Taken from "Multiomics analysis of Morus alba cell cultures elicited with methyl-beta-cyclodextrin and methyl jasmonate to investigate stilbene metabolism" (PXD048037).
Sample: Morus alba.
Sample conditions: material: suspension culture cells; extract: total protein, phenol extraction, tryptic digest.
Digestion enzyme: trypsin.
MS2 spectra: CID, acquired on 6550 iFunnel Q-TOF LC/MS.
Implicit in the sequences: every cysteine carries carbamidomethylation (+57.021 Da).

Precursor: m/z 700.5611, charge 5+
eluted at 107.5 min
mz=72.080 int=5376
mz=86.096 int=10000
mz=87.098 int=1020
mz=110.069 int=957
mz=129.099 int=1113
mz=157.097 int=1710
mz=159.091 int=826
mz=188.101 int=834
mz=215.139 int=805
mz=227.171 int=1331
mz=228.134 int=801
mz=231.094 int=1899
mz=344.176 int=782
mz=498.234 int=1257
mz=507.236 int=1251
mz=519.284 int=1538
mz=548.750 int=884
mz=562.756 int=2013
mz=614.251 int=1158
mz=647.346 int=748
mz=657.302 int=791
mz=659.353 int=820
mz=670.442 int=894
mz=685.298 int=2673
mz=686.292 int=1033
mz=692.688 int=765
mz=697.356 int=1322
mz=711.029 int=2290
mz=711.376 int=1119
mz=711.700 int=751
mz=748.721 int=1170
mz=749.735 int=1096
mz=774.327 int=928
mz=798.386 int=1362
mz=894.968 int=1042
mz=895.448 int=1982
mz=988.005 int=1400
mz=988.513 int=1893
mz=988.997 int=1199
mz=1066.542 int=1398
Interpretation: HEEFAALNTEILGVSVDSVFSHLAWVQTDRK
How sure: 0.90
Competing matches: -
Chemical formula: C157H240N42O49 | Calculated monoisotopic mass: 3497.7579 Da | Bonds covered: 10 of 30 | Stretches of unproven order: H1-A5, N8-T9, E10-I11, G13-V14, S15-V16, D17-V26, T28-K31
Fragment assignments: y4 (519.28), y5 (647.35), y15++ (894.97), y17++ (988.01), y19+++ (711.03), y20+++ (748.72), b5 (614.25), b6 (685.30), b7 (798.39), b9++ (507.24), b9-H2O++ (498.23), b10-H2O++ (562.76), a6 (657.30), internal-GV (157.10), internal-LN (228.13), imm V (72.08), imm L/I (86.10), imm H (110.07), imm W (159.09), imm L/I iso1 (87.10), y17++ iso1 (988.51)